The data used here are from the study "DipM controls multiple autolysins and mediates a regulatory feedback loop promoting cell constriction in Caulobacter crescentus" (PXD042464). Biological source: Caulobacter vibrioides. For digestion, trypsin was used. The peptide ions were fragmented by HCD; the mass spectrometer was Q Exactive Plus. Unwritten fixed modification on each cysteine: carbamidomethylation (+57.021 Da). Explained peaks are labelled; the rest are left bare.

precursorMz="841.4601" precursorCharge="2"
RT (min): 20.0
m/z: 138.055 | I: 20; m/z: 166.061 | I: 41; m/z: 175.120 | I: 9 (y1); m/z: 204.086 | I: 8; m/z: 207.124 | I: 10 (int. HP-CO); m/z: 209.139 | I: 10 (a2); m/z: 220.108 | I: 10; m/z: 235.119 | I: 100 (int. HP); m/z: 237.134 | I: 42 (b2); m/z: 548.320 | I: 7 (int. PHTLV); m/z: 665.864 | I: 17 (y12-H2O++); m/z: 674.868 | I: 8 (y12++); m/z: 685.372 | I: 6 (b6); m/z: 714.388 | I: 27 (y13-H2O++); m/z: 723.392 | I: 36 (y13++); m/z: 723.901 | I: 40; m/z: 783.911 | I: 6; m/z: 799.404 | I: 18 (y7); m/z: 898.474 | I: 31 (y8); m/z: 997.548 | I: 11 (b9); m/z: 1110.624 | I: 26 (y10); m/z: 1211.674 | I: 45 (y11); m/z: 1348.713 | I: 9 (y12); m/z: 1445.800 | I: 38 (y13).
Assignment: VHPHTLVVNNPAEVR, 99%
Chemical formula: C74H120N24O21; Monoisotopic mass: 1680.9060 Da; Mass error: -0.2 ppm; Neutral mass: 1680.906 Da; Residues the ladder does not order: V1-H2, N10-V14